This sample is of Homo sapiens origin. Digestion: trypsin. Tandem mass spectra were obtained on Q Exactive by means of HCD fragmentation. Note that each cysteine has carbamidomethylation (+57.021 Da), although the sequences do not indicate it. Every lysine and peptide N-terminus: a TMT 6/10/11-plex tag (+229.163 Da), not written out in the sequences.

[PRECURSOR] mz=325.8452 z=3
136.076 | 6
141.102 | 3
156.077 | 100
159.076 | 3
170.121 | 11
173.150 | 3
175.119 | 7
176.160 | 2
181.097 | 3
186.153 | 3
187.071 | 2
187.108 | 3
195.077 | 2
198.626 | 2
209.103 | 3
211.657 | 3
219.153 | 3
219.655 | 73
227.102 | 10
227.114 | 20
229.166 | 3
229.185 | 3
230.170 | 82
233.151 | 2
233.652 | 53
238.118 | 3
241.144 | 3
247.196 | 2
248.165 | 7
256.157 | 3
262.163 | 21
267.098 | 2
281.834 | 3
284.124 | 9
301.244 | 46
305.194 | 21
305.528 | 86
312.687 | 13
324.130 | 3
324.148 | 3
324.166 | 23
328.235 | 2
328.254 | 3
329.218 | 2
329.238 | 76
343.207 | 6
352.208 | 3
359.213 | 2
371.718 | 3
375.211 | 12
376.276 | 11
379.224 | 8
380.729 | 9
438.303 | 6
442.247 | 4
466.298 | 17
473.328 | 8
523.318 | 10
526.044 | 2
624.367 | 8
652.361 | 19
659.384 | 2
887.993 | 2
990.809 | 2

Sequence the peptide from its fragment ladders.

At charge 3+, a precursor m/z of 325.8452 gives a neutral mass of 974.514 Da.

y ladder, starting at 19.018 for water plus a proton, read from the C-terminus:
y1 156.077: +137.059 = H
y2 227.114: +71.037 = A
y3 324.166: +97.052 = P
Interval from the last y ion to the full peptide (MH+): 651.36 = a stretch of undetermined residues

b ions: N-terminus first, starting mass one proton (1.007):
b1 329.238: +328.231 = V with the terminal +229.16
b2 466.298: +137.060 = H
b3 523.318: +57.020 = G
b4 652.361: +129.043 = E
From the last b ion up to MH+ less water: 305.15 = a stretch of undetermined residues

Match = VHGEPAH, mass (calc.) = 974.514 Da.

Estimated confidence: very strong, 99%
Labelled peaks:
* 156.077 = y1
* 159.076 = int. GE-CO
* 187.071 = int. GE
* 209.103 = y2-H2O
* 227.102 = int. EP
* 227.114 = y2
* 230.170 = whole tag
* 233.652 = b2++
* 262.163 = b3++
* 284.124 = int. GEP
* 301.244 = a1
* 324.130 = int. HGE
* 324.148 = y6++
* 324.166 = y3
* 329.238 = b1
* 375.211 = b5++
* 438.303 = a2
* 466.298 = b2
* 523.318 = b3
* 624.367 = a4
* 652.361 = b4